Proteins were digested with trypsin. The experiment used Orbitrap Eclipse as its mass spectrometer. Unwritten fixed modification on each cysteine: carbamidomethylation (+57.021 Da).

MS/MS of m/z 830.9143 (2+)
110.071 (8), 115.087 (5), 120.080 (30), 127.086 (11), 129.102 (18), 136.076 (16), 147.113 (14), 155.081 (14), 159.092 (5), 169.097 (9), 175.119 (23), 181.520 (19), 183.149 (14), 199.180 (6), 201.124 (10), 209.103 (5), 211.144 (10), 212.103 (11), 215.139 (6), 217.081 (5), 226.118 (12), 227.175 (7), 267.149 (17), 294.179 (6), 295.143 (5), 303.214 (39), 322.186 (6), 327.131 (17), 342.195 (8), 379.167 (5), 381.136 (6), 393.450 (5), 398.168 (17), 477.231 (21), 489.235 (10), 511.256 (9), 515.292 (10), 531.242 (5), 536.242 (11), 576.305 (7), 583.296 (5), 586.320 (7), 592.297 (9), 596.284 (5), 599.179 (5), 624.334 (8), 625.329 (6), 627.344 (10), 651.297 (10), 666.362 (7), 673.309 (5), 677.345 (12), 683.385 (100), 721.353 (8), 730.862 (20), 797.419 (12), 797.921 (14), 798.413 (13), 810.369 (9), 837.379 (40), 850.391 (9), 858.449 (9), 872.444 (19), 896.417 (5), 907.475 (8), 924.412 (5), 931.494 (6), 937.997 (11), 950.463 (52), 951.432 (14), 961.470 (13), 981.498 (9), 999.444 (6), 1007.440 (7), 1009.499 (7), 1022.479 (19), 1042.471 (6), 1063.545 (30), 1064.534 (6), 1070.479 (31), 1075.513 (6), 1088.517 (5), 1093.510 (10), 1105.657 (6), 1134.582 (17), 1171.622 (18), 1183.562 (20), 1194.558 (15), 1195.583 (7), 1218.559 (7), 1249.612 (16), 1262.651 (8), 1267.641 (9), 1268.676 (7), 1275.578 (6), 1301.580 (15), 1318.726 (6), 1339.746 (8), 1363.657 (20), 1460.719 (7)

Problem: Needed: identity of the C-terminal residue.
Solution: Lysine, K.

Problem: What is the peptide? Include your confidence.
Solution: ISPNDALLCTVSQDK, 99%

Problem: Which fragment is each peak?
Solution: 129.102 [y1-H2O], 147.113 [y1], 201.124 [b2], 327.131 [internal PND], 398.168 [internal PNDA], 477.231 [y4], 511.256 [internal PNDAL], 576.305 [y5], 624.334 [internal PNDALL], 677.345 [y6], 730.862 [y13²⁺], 837.379 [y7], 950.463 [y8], 1063.545 [y9], 1134.582 [y10], 1249.612 [y11], 1363.657 [y12], 1460.719 [y13]